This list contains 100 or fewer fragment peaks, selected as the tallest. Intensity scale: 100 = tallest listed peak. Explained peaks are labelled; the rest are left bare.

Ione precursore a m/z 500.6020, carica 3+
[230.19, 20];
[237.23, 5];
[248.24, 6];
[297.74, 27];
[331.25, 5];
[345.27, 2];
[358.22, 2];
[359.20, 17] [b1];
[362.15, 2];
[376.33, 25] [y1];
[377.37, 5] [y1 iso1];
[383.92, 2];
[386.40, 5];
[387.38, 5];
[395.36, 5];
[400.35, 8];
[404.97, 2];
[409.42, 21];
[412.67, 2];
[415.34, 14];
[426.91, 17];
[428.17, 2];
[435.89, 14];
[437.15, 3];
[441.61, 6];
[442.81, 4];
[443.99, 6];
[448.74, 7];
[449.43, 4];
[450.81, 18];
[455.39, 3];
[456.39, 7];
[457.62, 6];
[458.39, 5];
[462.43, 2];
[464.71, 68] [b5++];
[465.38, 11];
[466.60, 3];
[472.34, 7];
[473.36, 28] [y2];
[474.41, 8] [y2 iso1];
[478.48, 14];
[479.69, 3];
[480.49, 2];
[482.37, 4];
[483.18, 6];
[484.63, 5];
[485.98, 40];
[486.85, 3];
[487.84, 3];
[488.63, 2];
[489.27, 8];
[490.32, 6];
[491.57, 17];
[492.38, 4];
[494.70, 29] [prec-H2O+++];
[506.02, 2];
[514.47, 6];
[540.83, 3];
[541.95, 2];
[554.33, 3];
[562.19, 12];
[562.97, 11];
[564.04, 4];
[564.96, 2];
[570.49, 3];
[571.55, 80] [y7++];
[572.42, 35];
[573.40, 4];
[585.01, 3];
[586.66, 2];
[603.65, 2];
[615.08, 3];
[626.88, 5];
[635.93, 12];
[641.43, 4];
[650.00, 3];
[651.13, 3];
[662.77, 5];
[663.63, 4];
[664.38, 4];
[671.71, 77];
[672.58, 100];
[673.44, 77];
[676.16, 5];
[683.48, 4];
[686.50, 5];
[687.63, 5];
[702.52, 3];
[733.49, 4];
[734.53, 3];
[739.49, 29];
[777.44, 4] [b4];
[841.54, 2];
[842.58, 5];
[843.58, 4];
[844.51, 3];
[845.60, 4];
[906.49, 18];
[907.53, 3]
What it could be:
* [TMT6plex]-EMWTEVPK[TMT6plex] with a sodium ion in place of a proton (+21.982 Da); the site is not settled	0.90
Measured neutral mass: 1498.784 Da

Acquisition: This sample is of Homo sapiens origin. For digestion, trypsin was used. The fragmentation method was CID, and the measurements were made on Orbitrap Fusion Lumos. The fragment scans are low resolution (about ±0.5 m/z).